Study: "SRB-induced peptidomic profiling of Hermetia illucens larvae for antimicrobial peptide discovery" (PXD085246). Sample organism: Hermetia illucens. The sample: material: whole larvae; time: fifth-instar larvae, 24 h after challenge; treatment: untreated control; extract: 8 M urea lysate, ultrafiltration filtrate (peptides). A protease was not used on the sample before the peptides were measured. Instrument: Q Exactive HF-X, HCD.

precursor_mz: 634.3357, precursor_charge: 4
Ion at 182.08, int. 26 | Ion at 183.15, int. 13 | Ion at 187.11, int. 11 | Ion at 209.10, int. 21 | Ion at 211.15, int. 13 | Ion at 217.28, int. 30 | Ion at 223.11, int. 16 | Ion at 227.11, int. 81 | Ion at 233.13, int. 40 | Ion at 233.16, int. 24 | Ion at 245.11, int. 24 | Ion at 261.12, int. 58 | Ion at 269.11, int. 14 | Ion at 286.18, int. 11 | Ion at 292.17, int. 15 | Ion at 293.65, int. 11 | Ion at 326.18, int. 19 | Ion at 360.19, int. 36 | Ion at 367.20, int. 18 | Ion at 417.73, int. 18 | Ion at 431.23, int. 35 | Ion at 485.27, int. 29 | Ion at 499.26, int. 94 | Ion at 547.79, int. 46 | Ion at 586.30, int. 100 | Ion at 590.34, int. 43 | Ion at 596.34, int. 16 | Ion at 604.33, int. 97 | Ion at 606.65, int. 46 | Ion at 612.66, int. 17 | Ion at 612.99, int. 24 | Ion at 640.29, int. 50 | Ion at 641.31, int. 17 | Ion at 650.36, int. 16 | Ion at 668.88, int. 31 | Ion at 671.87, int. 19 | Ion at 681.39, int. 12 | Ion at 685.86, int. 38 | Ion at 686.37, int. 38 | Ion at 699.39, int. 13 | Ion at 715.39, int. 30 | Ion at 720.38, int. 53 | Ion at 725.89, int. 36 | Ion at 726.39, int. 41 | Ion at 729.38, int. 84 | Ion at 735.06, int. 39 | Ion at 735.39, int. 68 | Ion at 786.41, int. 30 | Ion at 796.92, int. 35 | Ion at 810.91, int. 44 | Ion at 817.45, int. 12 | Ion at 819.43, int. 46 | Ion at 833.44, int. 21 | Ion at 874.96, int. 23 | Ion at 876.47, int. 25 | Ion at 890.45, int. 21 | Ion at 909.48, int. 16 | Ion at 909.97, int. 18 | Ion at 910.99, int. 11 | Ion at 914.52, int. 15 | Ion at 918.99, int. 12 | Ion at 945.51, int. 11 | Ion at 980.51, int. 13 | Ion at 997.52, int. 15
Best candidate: RRVYTASYPIYSYKSIPYVAH 99%
Calculated monoisotopic mass: 2533.3118 Da
Error: +0.8 ppm
Bond coverage: 13 of 20
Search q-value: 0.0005
Protein: Uncharacterized protein (HERILL_LOCUS12711, A0A7R8YYK9)
Protein's organism: Hermetia illucens
Residues the ladder does not order: R1-Y4, T5-S7, P17-Y18, A20-H21
Labelled peaks:
Ion at 182.08, int. 26 "unknown" | Ion at 183.15, int. 13 "internal-PI-CO" | Ion at 187.11, int. 11 "unknown" | Ion at 209.10, int. 21 "y2-H2O+" | Ion at 211.15, int. 13 "internal-PI" | Ion at 217.28, int. 30 "unknown" | Ion at 223.11, int. 16 "unknown" | Ion at 227.11, int. 81 "y2+" | Ion at 233.13, int. 40 "internal-YP-CO" | Ion at 233.16, int. 24 "unknown" | Ion at 245.11, int. 24 "unknown" | Ion at 261.12, int. 58 "internal-YP" | Ion at 269.11, int. 14 "unknown" | Ion at 286.18, int. 11 "unknown" | Ion at 292.17, int. 15 "internal-YK" | Ion at 293.65, int. 11 "y5++" | Ion at 326.18, int. 19 "y3+" | Ion at 360.19, int. 36 "internal-PYV" | Ion at 367.20, int. 18 "unknown" | Ion at 417.73, int. 18 "b7++" | Ion at 431.23, int. 35 "internal-PYVA" | Ion at 485.27, int. 29 "unknown" | Ion at 499.26, int. 94 "b8++" | Ion at 547.79, int. 46 "b9++" | Ion at 586.30, int. 100 "y5+" | Ion at 590.34, int. 43 "unknown" | Ion at 596.34, int. 16 "unknown" | Ion at 604.33, int. 97 "b10++" | Ion at 606.65, int. 46 "unknown" | Ion at 612.66, int. 17 "b15+++" | Ion at 612.99, int. 24 "unknown" | Ion at 640.29, int. 50 "unknown" | Ion at 641.31, int. 17 "unknown" | Ion at 650.36, int. 16 "b16+++" | Ion at 668.88, int. 31 "unknown" | Ion at 671.87, int. 19 "unknown" | Ion at 681.39, int. 12 "unknown" | Ion at 685.86, int. 38 "b11++" | Ion at 686.37, int. 38 "b11++ iso1" | Ion at 699.39, int. 13 "y6+" | Ion at 715.39, int. 30 "unknown" | Ion at 720.38, int. 53 "b12-H2O++" | Ion at 725.89, int. 36 "unknown" | Ion at 726.39, int. 41 "unknown" | Ion at 729.38, int. 84 "b12++" | Ion at 735.06, int. 39 "unknown" | Ion at 735.39, int. 68 "unknown" | Ion at 786.41, int. 30 "y7+" | Ion at 796.92, int. 35 "unknown" | Ion at 810.91, int. 44 "b13++" | Ion at 817.45, int. 12 "unknown" | Ion at 819.43, int. 46 "unknown" | Ion at 833.44, int. 21 "unknown" | Ion at 874.96, int. 23 "b14++" | Ion at 876.47, int. 25 "unknown" | Ion at 890.45, int. 21 "unknown" | Ion at 909.48, int. 16 "b15-H2O++" | Ion at 909.97, int. 18 "b15-NH3++" | Ion at 910.99, int. 11 "unknown" | Ion at 914.52, int. 15 "y8+" | Ion at 918.99, int. 12 "unknown" | Ion at 945.51, int. 11 "unknown" | Ion at 980.51, int. 13 "y17++" | Ion at 997.52, int. 15 "b8+"